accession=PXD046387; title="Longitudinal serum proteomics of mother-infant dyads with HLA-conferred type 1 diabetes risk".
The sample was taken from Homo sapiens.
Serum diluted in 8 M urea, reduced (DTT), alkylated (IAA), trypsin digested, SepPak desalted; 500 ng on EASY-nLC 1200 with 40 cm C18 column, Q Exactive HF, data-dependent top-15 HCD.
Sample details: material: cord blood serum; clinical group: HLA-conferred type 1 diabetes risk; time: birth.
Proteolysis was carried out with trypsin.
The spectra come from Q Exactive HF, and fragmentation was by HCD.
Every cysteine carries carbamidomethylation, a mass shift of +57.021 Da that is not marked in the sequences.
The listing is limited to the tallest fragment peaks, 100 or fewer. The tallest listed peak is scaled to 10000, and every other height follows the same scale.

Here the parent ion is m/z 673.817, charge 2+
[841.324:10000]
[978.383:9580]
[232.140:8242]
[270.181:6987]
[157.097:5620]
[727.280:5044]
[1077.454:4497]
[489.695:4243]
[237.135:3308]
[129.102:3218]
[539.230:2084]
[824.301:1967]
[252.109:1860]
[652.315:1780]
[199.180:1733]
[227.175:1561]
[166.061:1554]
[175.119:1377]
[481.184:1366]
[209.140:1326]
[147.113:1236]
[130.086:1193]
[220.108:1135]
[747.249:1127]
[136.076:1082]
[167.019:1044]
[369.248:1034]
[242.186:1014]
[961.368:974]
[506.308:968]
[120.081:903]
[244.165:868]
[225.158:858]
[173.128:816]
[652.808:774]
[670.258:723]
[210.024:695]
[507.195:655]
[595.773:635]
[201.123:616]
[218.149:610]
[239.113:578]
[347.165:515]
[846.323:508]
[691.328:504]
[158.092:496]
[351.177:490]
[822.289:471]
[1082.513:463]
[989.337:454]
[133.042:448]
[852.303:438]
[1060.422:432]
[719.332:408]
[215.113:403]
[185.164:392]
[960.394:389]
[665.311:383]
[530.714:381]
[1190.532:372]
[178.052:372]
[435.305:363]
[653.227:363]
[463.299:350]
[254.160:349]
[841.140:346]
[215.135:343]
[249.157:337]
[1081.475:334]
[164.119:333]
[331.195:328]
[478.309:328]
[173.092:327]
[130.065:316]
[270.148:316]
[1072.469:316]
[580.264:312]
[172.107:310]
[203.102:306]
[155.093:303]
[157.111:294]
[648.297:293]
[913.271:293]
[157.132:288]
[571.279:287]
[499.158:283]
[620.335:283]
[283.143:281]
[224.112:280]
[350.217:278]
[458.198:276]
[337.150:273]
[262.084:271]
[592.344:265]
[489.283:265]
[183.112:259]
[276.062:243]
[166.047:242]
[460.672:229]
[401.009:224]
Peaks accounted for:
| m/z | ion |
|---|---|
| 841.324 | y7+ |
| 978.383 | y8+ |
| 232.140 | y2+ |
| 270.181 | b2+ |
| 157.097 | b1+ |
| 727.280 | y6+ |
| 1077.454 | y9+ |
| 489.695 | y8++ |
| 237.135 | internal-VH |
| 129.102 | a1+ |
| 539.230 | y9++ |
| 824.301 | y7-NH3+ |
| 252.109 | internal-HN |
| 175.119 | y1+ |
| 481.184 | y8-NH3++ |
| 209.140 | internal-VH-CO |
| 136.076 | immonium Y |
| 369.248 | b3+ |
| 242.186 | a2+ |
| 506.308 | b4+ |
| 670.258 | y5+ |
| 507.195 | y4+ |
| 595.773 | y10++ |
| 347.165 | y3+ |
| 158.092 | y1-NH3+ |
| 351.177 | internal-VHN |
| 133.042 | immonium C(cam) |
| 1060.422 | y9-NH3+ |
| 215.113 | y2-NH3+ |
| 530.714 | y9-NH3++ |
| 1190.532 | y10+ |
| 653.227 | y5-NH3+ |
| 478.309 | a4+ |
| 224.112 | internal-HN-CO |
| 350.217 | internal-IVH |
| 276.062 | internal-CD |
Candidates: {"[+43.0058]-LIVHNGYCDGR": "90%"}
Modified residues: carbamylation on the N-terminus | Calculated monoisotopic mass: 1345.6197 Da | Explained intensity: 70% | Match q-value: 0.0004 | Protein: Retinol-binding protein 4 (RBP4, P02753) | Residues: 185-195 | Species: Homo sapiens | Residues whose order the peaks leave open: none